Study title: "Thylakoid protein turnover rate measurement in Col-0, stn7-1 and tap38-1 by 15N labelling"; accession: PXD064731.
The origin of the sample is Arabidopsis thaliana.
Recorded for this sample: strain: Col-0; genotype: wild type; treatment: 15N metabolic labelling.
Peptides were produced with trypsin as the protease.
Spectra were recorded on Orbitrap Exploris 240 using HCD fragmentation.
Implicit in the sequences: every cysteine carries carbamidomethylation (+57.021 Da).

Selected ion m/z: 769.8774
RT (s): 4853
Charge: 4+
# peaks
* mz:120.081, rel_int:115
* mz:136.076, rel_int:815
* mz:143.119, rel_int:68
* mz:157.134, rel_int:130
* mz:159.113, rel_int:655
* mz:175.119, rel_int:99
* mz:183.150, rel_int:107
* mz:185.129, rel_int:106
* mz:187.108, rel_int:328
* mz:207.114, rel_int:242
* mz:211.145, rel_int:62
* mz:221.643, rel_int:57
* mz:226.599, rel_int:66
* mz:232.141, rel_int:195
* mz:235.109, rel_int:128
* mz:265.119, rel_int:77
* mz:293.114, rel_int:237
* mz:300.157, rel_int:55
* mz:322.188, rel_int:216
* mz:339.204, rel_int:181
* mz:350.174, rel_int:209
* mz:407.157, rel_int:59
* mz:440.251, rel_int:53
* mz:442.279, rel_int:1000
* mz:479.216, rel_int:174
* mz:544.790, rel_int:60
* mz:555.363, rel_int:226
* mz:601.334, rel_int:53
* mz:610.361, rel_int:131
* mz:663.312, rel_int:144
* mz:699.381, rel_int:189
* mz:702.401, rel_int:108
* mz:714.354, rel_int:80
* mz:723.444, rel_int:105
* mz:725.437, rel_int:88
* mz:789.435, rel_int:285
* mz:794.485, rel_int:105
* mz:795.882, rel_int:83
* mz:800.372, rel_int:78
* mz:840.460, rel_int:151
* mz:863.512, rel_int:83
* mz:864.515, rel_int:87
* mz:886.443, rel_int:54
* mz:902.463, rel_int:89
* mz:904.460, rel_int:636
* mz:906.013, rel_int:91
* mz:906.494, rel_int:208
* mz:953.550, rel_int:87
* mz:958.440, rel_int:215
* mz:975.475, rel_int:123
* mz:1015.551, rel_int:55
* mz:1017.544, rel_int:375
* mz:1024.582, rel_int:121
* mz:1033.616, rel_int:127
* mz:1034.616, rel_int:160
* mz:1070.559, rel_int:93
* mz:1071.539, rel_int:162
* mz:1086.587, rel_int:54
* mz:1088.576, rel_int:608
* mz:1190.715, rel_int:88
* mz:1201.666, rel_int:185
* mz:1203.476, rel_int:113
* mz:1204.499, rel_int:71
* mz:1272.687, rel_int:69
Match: AYSDWGHISDAIAVYDQLISAHPEDFR
Chance of being right: 0.90
Next best: nothing close
Modifications: none | Monoisotopic mass: 3075.4363 Da | Explained intensity: 21% | Order not fixed by the main ion series: A1-Y2, S3-V14, D16-I19, S20-A21, P23-D25
Peak identities: [(175.119, "y1 +R"), (322.188, "y2 +F"), (663.312, "y5 +PED"), (800.372, "y6 +H"), (958.440, "y8 +SA"), (714.354, "y12^2+"), (795.882, "y13^2+ +Y"), (235.109, "b2 +AY"), (207.114, "a2"), (300.157, "int(DAI)"), (407.157, "int(YDQ)"), (120.081, "Imm-F"), (136.076, "Imm-Y")]